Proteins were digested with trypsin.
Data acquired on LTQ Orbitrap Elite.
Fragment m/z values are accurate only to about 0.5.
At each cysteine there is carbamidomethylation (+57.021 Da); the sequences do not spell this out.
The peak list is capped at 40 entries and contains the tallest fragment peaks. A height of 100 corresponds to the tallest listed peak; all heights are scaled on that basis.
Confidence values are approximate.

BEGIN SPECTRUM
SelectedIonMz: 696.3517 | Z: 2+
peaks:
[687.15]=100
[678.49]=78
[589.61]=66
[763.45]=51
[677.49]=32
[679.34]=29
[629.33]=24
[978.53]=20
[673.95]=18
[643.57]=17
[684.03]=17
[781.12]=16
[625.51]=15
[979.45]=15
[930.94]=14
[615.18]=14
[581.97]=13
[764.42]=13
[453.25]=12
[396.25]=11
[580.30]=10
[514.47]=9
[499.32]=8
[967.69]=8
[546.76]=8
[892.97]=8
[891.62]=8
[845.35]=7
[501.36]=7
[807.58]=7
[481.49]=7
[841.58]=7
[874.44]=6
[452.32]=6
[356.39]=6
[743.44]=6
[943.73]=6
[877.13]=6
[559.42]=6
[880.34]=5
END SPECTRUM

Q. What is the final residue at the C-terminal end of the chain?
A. Lysine, written K.

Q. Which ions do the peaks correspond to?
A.
ion	m/z
y6	763.45
y7	891.62
y8	978.53
y10++	589.61
y11++	625.51
b6	501.36
b7	629.33
y7-NH3	874.44
b5-H2O	396.25
parent-H2O++	687.15
y6 M+1	764.42
y8 M+1	979.45

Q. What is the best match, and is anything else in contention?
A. AAASLSQPEEEQK[Label:2H(4)], probability 0.99

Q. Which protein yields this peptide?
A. Protein timeless homolog (TIMELESS, Q9UNS1), residues 1094 to 1106.

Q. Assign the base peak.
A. m/z 687.15 is assigned as parent-H2O++, that is, the whole peptide after loss of water.

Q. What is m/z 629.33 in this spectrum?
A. m/z 629.33 = b7; the first 7 residues (AAASLSQ), charge 1+.